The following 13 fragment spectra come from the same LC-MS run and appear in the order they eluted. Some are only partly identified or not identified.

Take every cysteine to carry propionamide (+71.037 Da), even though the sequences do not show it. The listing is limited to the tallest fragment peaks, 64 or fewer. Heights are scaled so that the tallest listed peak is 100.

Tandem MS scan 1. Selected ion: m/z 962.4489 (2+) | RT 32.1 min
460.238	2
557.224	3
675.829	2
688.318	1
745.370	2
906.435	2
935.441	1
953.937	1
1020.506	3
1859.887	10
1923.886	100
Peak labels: 460.238 [y4]; 745.370 [y7]; 1020.506 [y9]; 688.318 [b7]; 557.224 [b6-18]; 953.937 [precursor-17^2]; 1923.886 [precursor]
Likeliest peptide: [+42.0106]-AASSSEISEM[+15.9949]KGVEESPK (0.60)

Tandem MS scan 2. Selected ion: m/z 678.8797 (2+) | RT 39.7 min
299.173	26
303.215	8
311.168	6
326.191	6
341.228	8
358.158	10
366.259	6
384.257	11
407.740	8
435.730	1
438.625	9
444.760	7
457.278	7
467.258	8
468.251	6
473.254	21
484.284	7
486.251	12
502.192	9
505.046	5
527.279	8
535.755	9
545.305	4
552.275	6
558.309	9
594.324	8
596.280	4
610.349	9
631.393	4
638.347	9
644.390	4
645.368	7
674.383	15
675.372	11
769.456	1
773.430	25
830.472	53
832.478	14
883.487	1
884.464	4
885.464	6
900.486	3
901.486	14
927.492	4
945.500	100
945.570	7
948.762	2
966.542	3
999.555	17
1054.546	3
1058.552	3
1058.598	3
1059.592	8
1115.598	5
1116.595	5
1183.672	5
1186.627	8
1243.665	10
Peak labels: 303.215 [y2]; 674.383 [y5]; 830.472 [y7]; 945.500 [y8]; 473.254 [y8^2]; 1058.598 [y9]; 1115.598 [y10]; 558.309 [y10^2]; 1186.627 [y11]; 1243.665 [y12]; 299.173 [b4]; 527.279 [b6]; 1054.546 [b11]; 927.492 [y8-18]; 358.158 [internal VEE]; 1116.595 [y10 iso1]
Likeliest peptide: LGAGIDGVEEIKR (0.99)

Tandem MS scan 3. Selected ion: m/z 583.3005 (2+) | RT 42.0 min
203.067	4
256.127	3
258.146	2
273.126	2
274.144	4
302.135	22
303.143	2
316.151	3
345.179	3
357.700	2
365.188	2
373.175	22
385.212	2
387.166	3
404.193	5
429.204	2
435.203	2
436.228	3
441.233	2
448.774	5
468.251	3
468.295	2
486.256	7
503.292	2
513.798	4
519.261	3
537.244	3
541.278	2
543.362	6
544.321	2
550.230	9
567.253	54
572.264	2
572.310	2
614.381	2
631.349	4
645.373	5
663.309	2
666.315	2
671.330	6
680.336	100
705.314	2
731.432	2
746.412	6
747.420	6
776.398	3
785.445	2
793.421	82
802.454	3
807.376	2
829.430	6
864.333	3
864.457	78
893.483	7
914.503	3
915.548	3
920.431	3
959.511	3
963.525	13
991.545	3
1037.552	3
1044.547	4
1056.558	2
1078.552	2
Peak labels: 404.193 [y3]; 567.253 [y4]; 680.336 [y5]; 793.421 [y6]; 864.457 [y7]; 963.525 [y8]; 1078.552 [y9]; 203.067 [b2]; 302.135 [b3]; 373.175 [b4]; 486.256 [b5]; 387.166 [y3-17]; 550.230 [y4-17]; 663.309 [y5-17]; 776.398 [y6-17]; 468.251 [b5-18]; 345.179 [a4]
Likeliest peptide: SDVAILYNDR (0.99)

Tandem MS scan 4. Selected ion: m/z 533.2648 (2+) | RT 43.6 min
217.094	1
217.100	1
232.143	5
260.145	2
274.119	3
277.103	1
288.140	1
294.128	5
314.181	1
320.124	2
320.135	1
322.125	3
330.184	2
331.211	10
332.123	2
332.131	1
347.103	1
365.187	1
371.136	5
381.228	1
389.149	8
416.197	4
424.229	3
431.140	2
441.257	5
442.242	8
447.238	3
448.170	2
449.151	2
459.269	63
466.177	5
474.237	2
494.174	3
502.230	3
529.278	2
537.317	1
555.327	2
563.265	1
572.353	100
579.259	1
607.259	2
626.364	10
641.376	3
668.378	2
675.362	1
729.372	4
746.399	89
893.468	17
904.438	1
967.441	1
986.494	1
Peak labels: 232.143 [y2]; 331.211 [y3]; 459.269 [y4]; 572.353 [y5]; 746.399 [y6]; 893.468 [y7]; 447.238 [y7^2]; 320.124 [b3]; 494.174 [b4]; 607.259 [b5]; 314.181 [y3-17]; 441.257 [y4-18]; 442.242 [y4-17]; 555.327 [y5-17]; 729.372 [y6-17]; 365.187 [y6-17^2]; 466.177 [a4]; 579.259 [a5]; 260.145 [internal CI-28]; 288.140 [internal CI]; 294.128 [internal FC-28]; 322.125 [internal FC]; 416.197 [internal CIQ]; 563.265 [internal FCIQ]
Likeliest peptide: GDFCIQVGR (0.99)

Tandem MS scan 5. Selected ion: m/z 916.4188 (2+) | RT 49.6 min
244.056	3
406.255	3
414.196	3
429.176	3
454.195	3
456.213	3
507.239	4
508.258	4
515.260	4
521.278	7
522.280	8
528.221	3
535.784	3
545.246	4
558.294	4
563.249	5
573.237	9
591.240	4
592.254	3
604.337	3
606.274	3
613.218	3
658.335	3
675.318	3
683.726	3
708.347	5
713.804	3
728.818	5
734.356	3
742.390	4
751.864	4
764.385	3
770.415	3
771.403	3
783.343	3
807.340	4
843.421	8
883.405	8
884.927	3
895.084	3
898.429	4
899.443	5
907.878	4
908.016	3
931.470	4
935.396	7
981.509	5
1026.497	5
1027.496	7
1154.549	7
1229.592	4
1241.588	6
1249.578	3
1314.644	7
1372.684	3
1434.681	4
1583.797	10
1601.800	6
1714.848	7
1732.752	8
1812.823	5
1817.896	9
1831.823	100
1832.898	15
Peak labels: 521.278 [y4]; 898.429 [y7]; 1026.497 [y8]; 1154.549 [y9]; 1241.588 [y10]; 1732.752 [y15]; 591.240 [b6]; 728.818 [y12-17^2]; 573.237 [b6-18]; 563.249 [a6]; 1831.823 [precursor]; 1027.496 [y8 iso1]
Likeliest peptide: VGSDMTSQQEFTSCLK (0.90)

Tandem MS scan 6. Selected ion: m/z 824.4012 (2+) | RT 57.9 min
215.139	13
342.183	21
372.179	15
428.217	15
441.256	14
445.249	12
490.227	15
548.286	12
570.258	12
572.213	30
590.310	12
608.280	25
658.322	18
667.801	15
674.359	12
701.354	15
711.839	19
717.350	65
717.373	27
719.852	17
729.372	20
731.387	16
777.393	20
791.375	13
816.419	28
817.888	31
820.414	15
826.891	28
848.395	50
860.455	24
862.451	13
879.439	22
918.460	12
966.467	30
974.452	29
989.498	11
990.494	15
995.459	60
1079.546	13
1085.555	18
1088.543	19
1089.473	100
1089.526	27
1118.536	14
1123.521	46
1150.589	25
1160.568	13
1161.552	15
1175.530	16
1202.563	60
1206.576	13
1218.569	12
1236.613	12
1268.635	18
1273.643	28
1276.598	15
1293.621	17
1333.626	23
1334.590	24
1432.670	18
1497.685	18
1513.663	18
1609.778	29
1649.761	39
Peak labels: 860.455 [y7]; 989.498 [y8]; 1118.536 [y9]; 1276.598 [y11]; 372.179 [b3]; 729.372 [y6-18]; 215.139 [a2]
Likeliest peptide: ELEASEELDTICPK (0.90)

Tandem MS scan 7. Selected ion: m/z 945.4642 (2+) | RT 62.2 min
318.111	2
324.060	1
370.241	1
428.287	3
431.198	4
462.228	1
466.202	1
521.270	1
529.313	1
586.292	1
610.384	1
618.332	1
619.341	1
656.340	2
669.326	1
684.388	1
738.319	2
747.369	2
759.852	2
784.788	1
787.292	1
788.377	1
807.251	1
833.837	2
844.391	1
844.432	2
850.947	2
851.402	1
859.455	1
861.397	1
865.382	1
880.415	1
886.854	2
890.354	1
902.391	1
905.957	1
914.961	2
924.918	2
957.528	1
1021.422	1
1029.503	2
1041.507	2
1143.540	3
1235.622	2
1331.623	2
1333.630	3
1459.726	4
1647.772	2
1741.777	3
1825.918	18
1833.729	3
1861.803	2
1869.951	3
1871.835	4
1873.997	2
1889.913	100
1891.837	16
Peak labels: 521.270 [y4]; 747.369 [y6]; 861.397 [y7]; 1331.623 [y11]; 1459.726 [y12]; 850.947 [y14^2]; 318.111 [b2]; 431.198 [b3]; 656.340 [b5]; 1029.503 [b8]; 1143.540 [b9]; 844.391 [y7-17]; 1889.913 [precursor]
Likeliest peptide: [+42.0106]-M[+15.9949]QLKPMEINPEM[+15.9949]LNK (0.90)

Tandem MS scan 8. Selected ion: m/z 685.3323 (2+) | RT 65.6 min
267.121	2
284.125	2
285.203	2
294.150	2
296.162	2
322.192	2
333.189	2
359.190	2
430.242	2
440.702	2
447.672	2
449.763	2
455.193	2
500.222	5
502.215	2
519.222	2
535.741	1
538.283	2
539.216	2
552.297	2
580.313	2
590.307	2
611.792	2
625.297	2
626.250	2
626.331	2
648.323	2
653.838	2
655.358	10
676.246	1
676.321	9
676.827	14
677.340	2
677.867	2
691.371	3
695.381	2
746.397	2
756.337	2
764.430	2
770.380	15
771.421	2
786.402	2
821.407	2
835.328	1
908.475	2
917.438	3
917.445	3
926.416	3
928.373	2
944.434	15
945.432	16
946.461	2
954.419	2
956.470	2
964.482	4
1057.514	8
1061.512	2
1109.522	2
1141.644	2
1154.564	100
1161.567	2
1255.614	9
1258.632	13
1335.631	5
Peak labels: 322.192 [y2]; 655.358 [y5]; 770.380 [y6]; 944.434 [y7]; 1057.514 [y8]; 1154.564 [y9]; 1255.614 [y10]; 926.416 [y7-18]; 676.321 [precursor-18^2]; 676.827 [precursor-17^2]; 945.432 [y7 iso1]
Likeliest peptide: NTPLCDSFVFR (0.99)

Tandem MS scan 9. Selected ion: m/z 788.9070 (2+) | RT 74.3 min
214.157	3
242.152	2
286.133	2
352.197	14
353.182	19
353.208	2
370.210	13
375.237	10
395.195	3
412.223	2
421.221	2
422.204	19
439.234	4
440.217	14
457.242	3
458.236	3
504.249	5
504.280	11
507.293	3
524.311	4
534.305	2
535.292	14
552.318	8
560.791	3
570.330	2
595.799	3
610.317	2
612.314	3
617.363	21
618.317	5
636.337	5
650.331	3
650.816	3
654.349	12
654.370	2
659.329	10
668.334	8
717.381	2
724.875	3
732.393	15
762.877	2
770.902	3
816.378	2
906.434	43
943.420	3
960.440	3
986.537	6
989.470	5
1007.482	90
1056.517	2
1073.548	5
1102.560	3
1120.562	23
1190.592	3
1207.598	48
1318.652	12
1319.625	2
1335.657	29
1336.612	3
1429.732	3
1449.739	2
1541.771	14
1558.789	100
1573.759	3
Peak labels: 375.237 [y3]; 504.280 [y4]; 617.363 [y5]; 732.393 [y6]; 906.434 [y7]; 1007.482 [y8]; 504.249 [y8^2]; 1120.562 [y9]; 560.791 [y9^2]; 1207.598 [y10]; 1335.657 [y11]; 668.334 [y11^2]; 724.875 [y12^2]; 242.152 [b2]; 370.210 [b3]; 457.242 [b4]; 570.330 [b5]; 960.440 [b8]; 1073.548 [b9]; 989.470 [y8-18]; 1102.560 [y9-18]; 1190.592 [y10-17]; 595.799 [y10-17^2]; 1318.652 [y11-17]; 659.329 [y11-18^2]; 352.197 [b3-18]; 353.182 [b3-17]; 439.234 [b4-18]; 440.217 [b4-17]; 552.318 [b5-18]; 654.349 [b6-17]; 943.420 [b8-17]; 1056.517 [b9-17]; 214.157 [a2]
Likeliest peptide: QLQSLTCDLESLR (0.99)

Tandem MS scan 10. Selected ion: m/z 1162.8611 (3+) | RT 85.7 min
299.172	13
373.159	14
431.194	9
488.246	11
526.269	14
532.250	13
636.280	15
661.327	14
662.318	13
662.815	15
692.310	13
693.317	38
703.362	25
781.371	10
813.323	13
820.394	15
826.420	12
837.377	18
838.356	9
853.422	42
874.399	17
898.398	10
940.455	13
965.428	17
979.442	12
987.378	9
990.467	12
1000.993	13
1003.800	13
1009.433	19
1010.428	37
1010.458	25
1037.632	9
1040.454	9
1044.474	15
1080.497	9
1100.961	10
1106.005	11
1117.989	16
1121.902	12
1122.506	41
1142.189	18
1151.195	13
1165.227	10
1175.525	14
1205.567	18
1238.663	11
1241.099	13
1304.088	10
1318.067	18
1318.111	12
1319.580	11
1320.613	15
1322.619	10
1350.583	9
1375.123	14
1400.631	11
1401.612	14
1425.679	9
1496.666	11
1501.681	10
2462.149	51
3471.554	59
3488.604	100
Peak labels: 693.317 [y7]; 837.377 [y9]; 661.327 [y14^2]; 853.422 [b8]; 940.455 [b9]; 1401.612 [b14]; 1080.497 [b11-18]; 1496.666 [b15-18]; 2462.149 [b24-17]
Likeliest peptide: LAYSSAM[+15.9949]LSSAESSLDFSQSSSLLNGGSGPGGDYK (0.60)

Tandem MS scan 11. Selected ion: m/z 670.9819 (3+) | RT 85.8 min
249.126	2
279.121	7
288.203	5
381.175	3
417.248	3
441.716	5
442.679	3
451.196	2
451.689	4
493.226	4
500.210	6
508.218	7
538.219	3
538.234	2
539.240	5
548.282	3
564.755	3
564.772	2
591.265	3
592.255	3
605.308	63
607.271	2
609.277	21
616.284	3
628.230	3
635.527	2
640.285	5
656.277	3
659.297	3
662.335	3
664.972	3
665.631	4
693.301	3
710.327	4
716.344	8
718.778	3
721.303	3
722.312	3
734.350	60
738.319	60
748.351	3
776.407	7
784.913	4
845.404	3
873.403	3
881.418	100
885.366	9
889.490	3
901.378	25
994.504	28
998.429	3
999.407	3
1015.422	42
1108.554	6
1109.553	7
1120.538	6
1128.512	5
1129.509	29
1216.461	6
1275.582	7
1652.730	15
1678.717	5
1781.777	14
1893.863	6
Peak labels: 548.282 [y5]; 738.319 [b6]; 901.378 [b7]; 1128.512 [b10]; 1678.717 [b15]; 734.350 [y7-18]; 592.255 [b5-18]; 721.303 [b6-17]; 664.972 [precursor-18^3]
Likeliest peptide: MVEYSQYGLGMGFSQASR (0.75); or MVEYSQYGLGMFGSQASR (0.10)
Two adjacent residues could be the other way round.

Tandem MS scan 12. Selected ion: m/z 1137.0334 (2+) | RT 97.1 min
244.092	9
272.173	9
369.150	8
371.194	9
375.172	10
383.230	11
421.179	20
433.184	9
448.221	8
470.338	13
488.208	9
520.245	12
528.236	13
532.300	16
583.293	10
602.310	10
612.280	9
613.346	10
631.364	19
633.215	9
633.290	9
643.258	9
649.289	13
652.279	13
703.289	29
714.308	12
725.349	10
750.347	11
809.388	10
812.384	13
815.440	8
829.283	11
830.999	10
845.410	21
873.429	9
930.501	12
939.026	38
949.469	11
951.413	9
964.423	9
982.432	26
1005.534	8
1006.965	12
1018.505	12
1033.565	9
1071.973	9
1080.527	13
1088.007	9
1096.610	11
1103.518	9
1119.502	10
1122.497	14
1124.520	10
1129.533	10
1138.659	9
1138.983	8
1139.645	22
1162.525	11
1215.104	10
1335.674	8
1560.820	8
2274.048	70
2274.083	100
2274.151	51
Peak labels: 982.432 [y8]; 421.179 [b3]; 520.245 [b4]; 649.289 [b5]; 964.423 [y8-18]; 845.410 [b7-18]
Likeliest peptide: EYQVETIVDTLCTNMLSDK (0.60)

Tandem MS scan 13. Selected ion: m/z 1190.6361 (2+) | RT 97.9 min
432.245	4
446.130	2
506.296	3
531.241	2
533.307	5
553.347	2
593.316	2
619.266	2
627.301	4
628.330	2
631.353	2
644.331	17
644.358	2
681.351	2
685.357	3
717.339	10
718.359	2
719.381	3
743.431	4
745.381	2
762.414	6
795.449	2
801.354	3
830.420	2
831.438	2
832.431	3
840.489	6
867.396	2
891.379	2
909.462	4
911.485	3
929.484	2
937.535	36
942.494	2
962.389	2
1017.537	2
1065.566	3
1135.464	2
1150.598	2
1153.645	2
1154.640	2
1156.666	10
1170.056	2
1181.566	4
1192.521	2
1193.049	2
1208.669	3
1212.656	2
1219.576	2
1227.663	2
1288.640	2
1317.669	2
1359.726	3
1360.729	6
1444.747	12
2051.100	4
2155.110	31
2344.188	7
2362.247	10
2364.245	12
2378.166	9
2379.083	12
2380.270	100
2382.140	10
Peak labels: 717.339 [y6]; 830.420 [y7]; 929.484 [y8]; 2051.100 [y19]; 531.241 [b5]; 644.331 [b6]; 911.485 [b9]; 1208.669 [b12]; 1017.537 [y19-17^2]; 627.301 [b6-17]; 2380.270 [precursor]
Likeliest peptide: TDLSNIPGLLAIDQVLPEESQK (0.90)
Probable co-eluting peptide: LLPIDGANDLFFQPPPLTPTSK [z=2] - 432.245 [y4]; 743.431 [y7]; 909.462 [b9]; 937.535 [y9]; 1212.656 [y11]; 1359.726 [y12]; 1444.747 [b13]; 2155.110 [y20]

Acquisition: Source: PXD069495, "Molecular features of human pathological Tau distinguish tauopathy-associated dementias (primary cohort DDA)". Derived from Homo sapiens. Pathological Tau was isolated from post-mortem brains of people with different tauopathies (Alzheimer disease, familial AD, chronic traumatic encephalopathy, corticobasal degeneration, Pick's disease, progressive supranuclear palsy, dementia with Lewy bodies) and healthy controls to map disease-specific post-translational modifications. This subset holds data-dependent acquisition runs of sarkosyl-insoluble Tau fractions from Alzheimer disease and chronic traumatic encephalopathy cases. Conditions of this sample: material: cerebral cortex; clinical group: Alzheimer disease; extract: sarkosyl-insoluble fraction. Proteins were cut into peptides with trypsin. MS instrument: timsTOF Pro.